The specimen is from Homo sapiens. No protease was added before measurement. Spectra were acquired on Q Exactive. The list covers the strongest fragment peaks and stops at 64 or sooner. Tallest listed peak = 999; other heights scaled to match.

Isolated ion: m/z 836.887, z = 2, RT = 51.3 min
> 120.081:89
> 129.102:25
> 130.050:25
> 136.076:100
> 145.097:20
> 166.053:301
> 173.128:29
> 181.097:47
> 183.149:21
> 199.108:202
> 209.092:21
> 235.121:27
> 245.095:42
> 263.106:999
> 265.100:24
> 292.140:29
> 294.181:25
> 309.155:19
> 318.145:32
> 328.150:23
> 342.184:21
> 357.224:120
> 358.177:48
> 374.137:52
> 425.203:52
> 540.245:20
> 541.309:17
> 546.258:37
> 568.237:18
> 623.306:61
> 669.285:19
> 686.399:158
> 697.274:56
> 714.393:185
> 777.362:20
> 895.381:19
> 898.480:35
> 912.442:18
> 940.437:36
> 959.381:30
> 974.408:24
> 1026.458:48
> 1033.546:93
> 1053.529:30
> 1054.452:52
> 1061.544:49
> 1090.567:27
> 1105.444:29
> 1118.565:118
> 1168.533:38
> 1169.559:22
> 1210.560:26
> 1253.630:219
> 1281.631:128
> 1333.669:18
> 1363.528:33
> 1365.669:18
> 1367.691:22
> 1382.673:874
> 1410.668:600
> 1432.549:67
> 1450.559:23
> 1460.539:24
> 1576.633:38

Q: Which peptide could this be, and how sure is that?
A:
* SIRPPYPSYGYEPM(ox) - 0.99

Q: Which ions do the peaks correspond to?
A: 263.106 y2 | 1382.673 a12 | 1410.668 b12 | 166.053 y1 | 1253.630 a11 | 199.108 y2-CH4SO | 714.393 b6 | 686.399 a6 | 1281.631 b11 | 357.224 b3 | 1118.565 b10 | 136.076 immonium Y | 1033.546 a9 | 374.137 y3-H2O | 1061.544 b9 | 358.177 int PPY | 245.095 y2-H2O | 898.480 b8 | 959.381 y8 | 173.128 a2 | 1090.567 a10 | 328.150 y3-CH4SO | 895.381 y8-CH4SO | 568.237 int PSYGY

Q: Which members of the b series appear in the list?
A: b3, b6, b8, b9, b10, b11 and b12.